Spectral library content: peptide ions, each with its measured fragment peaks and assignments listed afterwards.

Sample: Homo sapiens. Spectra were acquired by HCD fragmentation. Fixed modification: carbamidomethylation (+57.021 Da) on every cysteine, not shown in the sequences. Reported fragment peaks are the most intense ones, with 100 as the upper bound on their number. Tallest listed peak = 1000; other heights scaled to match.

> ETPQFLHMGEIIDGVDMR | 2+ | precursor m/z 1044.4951
929.96=1000 y(16) 2+ isotope
306.16=948 y(2)
1372.65=897 y(12)
577.28=845 y(5)
1036.01=832
929.45=721 y(16) 2+
1236.58=575 y(11) isotope
226.12=512 internal PQ
1104.54=511 y(10)
1235.58=483 y(11)
1036.49=437
1035.50=226 precursor-H2O 2+
338.18=220
687.32=212
175.12=208 y(1)
1029.54=206
1105.53=189
1485.73=185 y(13)
918.47=177 y(8)
373.19=161 internal PQF
853.42=161 b(7)
984.47=156 b(8)
672.34=153
895.43=150
1198.68=148
1027.49=144
159.09=140
915.46=137
316.15=137
1170.51=135 b(10)
692.31=134 y(6)
603.28=128 b(5)
970.97=118 y(17)-H2O 2+
486.27=107 internal PQFL
407.75=97
229.49=85
226.10=84
201.12=82
244.16=77
193.47=72
146.41=71
181.02=64
156.15=62
Probability correct: 99%

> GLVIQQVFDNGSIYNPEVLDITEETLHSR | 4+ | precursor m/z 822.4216
819.92=1000 y(14) 2+
136.08=794 immonium Y
270.18=699 b(3)
972.47=543 y(8)
120.08=490 immonium F
1313.67=437 y(11)
1200.59=398 y(10)
227.10=394 internal PE
171.11=293 b(2)
1085.56=275 y(9)
228.13=258 internal QV
326.17=253 internal PEV
958.47=247 y(16) 2+
532.29=247
143.12=212 a(2)
554.28=211 internal PEVLD
262.15=205 y(2)
399.21=191 y(3)
278.11=182 internal YN
876.94=181 y(15) 2+
200.14=179 internal QV-CO
742.38=175 y(6)
547.29=162 y(14) 3+ isotope
474.26=162
871.43=162 y(7)
341.22=162 internal VIQ
1638.84=154 y(14)
242.15=150 internal IQ
546.95=142 y(14) 3+
738.45=141 b(7)
1412.74=135 y(12)
383.27=133 b(4)
185.17=132 internal LV-CO
201.12=131 internal SI
147.11=131
212.10=127 internal NP
175.12=126 y(1)
199.11=122 internal PE-CO
370.21=122 internal IQQ
639.38=118 b(6)
706.87=118 y(12) 2+
613.34=117 y(5)
129.10=112
225.16=108
341.15=106 internal NPE
440.21=103 internal NPEV
102.06=99 immonium E
657.34=97 y(11) 2+
213.16=97 internal LV
244.09=97
914.49=96
810.92=95 y(14)-H2O 2+
631.36=94
512.29=93 y(4)
935.44=92
1241.63=91 b(12)-NH3
239.14=86
511.33=85 b(5)
257.12=85 internal QQ
1240.63=83 b(12)-H2O
215.14=81 internal IT
211.14=81
173.13=77 internal SI-CO
183.11=75 internal SI-H2O
771.40=72 y(13) 2+
1015.01=72 y(17) 2+
943.44=71
101.07=71 immonium Q
240.10=71
339.17=69
801.91=67
263.10=65 internal FD
352.22=63
230.11=60
187.14=58 internal IT-CO
243.13=42
717.36=42
233.09=42
213.09=42 internal TE-H2O
469.28=41 internal VIQQ
219.15=41
526.30=40
110.07=40 immonium H
536.27=39
377.15=39 internal FDN
183.15=39
248.16=38
667.37=38 internal PEVLDI
277.16=37 internal IY
398.24=37
159.09=37
233.17=37
311.17=37
885.53=36 b(8)
266.65=35
1058.00=35
608.34=34
882.93=34
355.27=34 a(4)
231.10=34 internal TE
Probability correct: 99%

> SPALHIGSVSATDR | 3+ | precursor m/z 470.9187
549.27=1000 y(5)
792.39=604 y(8)
391.20=329 y(3)
462.23=323 y(4)
175.12=287 y(1)
157.10=271 a(2)
905.47=236 y(9)
322.19=235 internal ALH
338.69=164 b(7) 2+
251.15=162 internal LH
521.77=155 y(10) 2+
441.91=154 y(13) 3+
110.07=153 immonium H
605.27=151
419.25=147 internal PALH
735.36=141 y(7)
534.24=137
648.33=134 y(6)
715.40=131
763.42=130 b(8)
506.28=127 b(5)
185.09=126 b(2)
374.23=123
613.83=120 y(12) 2+
676.38=119 b(7)
745.40=118 b(8)-H2O
704.34=114
329.69=105 b(7)-H2O 2+
707.34=83
223.16=81 internal LH-CO
727.36=78
129.10=77
136.08=76
662.36=66 y(13) 2+
199.18=66
266.13=66 y(5)-H2O 2+
173.13=63
131.08=60 internal SA-CO
531.26=59 y(5)-H2O
290.15=58 y(2)
444.29=57
619.36=57 b(6)
774.38=57 y(8)-H2O
256.13=56 b(3)
373.21=56 b(8)-H2O 2+
488.26=56 b(5)-H2O
120.08=55
391.25=54
417.75=53
278.15=52
844.47=51 b(9)-H2O
141.10=51 internal PA-CO
658.37=49 b(7)-H2O
435.91=49
159.11=49
478.28=48 a(5)
365.23=48
159.08=47 internal SA
300.68=47
374.17=47 y(3)-NH3
295.18=45
591.25=44
608.27=44
532.33=44 internal PALHI
480.21=43
169.10=43 internal PA
304.18=43
350.18=43
435.27=42 internal ALHI
907.49=42
147.11=41
578.31=40 y(11) 2+
187.15=37
157.13=37
1042.54=36 y(10)
382.21=36 b(8) 2+
589.35=36 internal PALHIG
739.38=35
422.74=35 b(9)-H2O 2+
408.74=34
431.74=34 b(9) 2+
377.19=33
227.18=33
604.83=33 y(12)-H2O 2+
197.13=32
512.77=31 y(10)-H2O 2+
282.18=30 internal PAL
444.23=21 y(9)-H2O 2+
258.15=20 internal IGS
275.14=20 y(5) 2+
299.21=20
590.27=19
130.09=19
887.48=19
273.12=18 y(2)-NH3
341.22=18
862.48=18 b(9)
532.25=17
738.38=17
429.25=17
Probability correct: 99%

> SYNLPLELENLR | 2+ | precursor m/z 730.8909
983.55=1000 y(8)
600.32=773
365.15=313 b(3)
974.53=274
223.11=251 a(2)
251.10=210 b(2)
618.36=201
226.12=176
235.11=152
1199.64=125
591.81=118
200.14=102 internal NL-CO
341.15=99
859.50=97
644.37=91 y(5)
492.28=91 y(8) 2+
1102.58=90
773.41=76 y(6)
886.50=75 y(7)
333.19=74
517.31=68
1096.63=66 y(9)
136.08=59 immonium Y
1210.68=57 y(10)
469.20=55
478.23=55 b(4)
175.12=53 y(1)
115.09=52
446.27=49
337.15=48 a(3)
120.08=42
753.46=41
640.38=40
183.15=39 internal LP-CO
198.12=37
857.39=34
882.50=33
211.14=32 internal LP
542.79=32
582.30=31
531.29=31 y(4)
228.14=31 internal NL
1071.48=31
263.10=31
232.14=30
450.23=30 a(4)
129.10=30
402.25=29 y(3)
1010.56=29
582.81=28
966.53=28 y(8)-NH3
591.32=28
433.21=26
1085.55=26
278.11=26 internal YN
965.54=26 y(8)-H2O
244.09=23 internal EN
956.47=23
957.50=23
102.06=23 immonium E
221.13=22
756.34=21
183.11=21
110.07=19
340.19=17 internal PLE
551.79=14
101.07=11
1193.65=11 y(10)-NH3
673.86=11
288.20=11 y(2)
358.17=11
240.10=11
1184.56=10
243.13=10 internal LE
Probability correct: 99%

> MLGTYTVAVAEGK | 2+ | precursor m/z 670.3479
217.14=1000 a(2)
1095.57=425 y(11)
172.12=297
245.13=237 b(2)
574.32=228 y(6)
404.21=204 y(4)
774.43=202 y(8)
104.05=187 immonium M
937.50=177 y(9)
204.13=155 y(2)
673.39=147 y(7)
169.10=129
503.28=116 y(5)
302.15=103 b(3)
136.08=86 immonium Y
1070.57=86
1077.56=78 y(11)-H2O
333.18=73 y(3)
1038.54=68 y(10)
129.10=67 y(1)-H2O
270.14=64
272.16=59 internal LGT
147.11=57 y(1)
141.10=55
385.19=53 b(4)-H2O
575.28=52
315.17=51 y(3)-H2O
504.24=47
304.13=46
1208.65=44 y(12)
183.11=40
405.18=38
130.09=38 y(1)-NH3
403.20=37 b(4)
197.53=35
159.08=35 internal GT
435.22=34 internal LGTY
102.06=32 immonium E
171.11=32 internal LG
254.15=32 internal LGT-H2O
259.09=31
197.51=31
510.77=29 y(10)-H2O 2+
674.35=29
539.28=28 y(11)-H2O 2+
197.53=27
745.39=26
211.11=25
237.12=25
186.12=24 y(2)-H2O
262.14=23
661.35=22 precursor-H2O 2+
518.26=22
486.24=21
525.31=21
844.47=21
361.21=21
656.34=21
242.15=21 internal AVA
241.08=21
597.29=20
919.49=20 y(9)-H2O
358.18=20
535.79=19
1171.62=18
593.29=15
227.10=13
710.37=13
740.45=13
340.15=13
557.27=12
627.37=12
874.43=12
389.22=12
555.79=11
423.19=11 internal GTYT
870.49=11
595.83=11 y(12)-H2O 2+
371.19=11 internal AVAE
371.23=11 internal TVAV
388.25=11
226.12=11
520.26=11
587.32=10
143.12=10 internal LG-CO
407.23=10
417.21=10
Probability correct: 99%